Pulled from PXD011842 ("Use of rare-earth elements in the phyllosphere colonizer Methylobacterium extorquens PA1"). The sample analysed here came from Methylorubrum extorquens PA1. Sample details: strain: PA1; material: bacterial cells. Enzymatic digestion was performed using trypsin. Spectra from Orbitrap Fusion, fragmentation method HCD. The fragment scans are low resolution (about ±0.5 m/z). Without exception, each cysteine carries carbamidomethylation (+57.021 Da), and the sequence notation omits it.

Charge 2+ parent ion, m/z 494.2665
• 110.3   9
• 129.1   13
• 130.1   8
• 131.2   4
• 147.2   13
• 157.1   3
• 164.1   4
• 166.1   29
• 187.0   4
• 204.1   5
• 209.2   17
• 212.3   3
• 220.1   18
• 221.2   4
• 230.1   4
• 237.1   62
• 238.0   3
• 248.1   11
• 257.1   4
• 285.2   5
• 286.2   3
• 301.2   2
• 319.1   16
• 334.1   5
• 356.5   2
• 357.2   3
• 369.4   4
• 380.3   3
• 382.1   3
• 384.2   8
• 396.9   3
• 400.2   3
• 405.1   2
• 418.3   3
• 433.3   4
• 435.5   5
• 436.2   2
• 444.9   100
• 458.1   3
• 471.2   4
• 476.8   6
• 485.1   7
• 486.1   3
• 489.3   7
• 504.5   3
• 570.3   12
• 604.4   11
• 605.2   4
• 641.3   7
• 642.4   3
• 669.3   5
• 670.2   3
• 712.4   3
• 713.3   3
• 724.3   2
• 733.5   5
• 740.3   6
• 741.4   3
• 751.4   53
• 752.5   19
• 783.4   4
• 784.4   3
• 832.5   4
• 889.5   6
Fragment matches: y1+ +K 147.2; y2+ +T 248.1; y3+ +A 319.1; y4+ +V 418.3; y5+ +A 489.3; y6+ +D 604.4; y7+ +F 751.4; y8++ +H 444.9; b2+ +VH 237.1; b3+ +F 384.2; b5+ +DA 570.3; b6+ +V 669.3; b7+ +A 740.3; y1-H2O+ 129.1; y2-H2O+ 230.1; y3-H2O+ 301.2; y4-H2O+ 400.2; b2-NH3+ 220.1; a2+ 209.2; a6+ 641.3; y6+ iso1 605.2; b7+ iso1 741.4; y7+ iso1 752.5
Sequence: VHFDAVATK (prob. 0.99)
Modified residues: none; Precursor mass error: -0.1 ppm; Bond coverage: 8 of 8; Precursor neutral mass: 986.518 Da; Order not shown by the fragments: none